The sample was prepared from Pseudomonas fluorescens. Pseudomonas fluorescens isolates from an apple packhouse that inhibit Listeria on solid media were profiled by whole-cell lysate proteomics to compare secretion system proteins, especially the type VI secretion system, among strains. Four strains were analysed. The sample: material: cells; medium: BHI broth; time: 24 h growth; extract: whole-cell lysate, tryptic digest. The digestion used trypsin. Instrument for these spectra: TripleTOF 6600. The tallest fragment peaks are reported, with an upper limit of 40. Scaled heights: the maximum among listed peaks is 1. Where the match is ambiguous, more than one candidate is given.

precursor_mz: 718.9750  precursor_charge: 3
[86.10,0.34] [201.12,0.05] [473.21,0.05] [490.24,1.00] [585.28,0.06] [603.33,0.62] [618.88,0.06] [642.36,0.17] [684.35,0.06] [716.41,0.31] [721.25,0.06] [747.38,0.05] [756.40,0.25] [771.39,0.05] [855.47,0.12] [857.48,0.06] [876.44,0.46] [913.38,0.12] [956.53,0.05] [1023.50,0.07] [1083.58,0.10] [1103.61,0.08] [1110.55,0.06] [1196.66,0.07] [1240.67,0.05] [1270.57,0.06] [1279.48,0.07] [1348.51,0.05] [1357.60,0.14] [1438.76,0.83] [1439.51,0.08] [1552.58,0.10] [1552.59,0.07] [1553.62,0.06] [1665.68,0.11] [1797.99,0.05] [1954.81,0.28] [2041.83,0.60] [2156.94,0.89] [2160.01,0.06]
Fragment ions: y4 (490.24), y5 +I (603.33), y6 +I (716.41), y7 +C(+57.02) (876.44), y8 +F (1023.50), y9 +S (1110.55), y10 +C(+57.02) (1270.57), y11 +S (1357.60), y15(2+) (913.38), y16 +E (1954.81), y17 +S (2041.83), b2 +IS (201.12), b11 (1279.48), b12 +C(+57.02) (1439.51), b13 +I (1552.59), b14 +I (1665.68), y4-NH3 (473.21), immonium L/I (86.10)
Call: ISEGC(+57.02)NHSC(+57.02)SFC(+57.02)IIPSMR, 99%
Monoisotopic mass: 2153.9115 Da; Intensity explained: 57%; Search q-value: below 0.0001; Species: Pseudomonas fluorescens; Residues the ladder does not order: G4-H7, P15-R18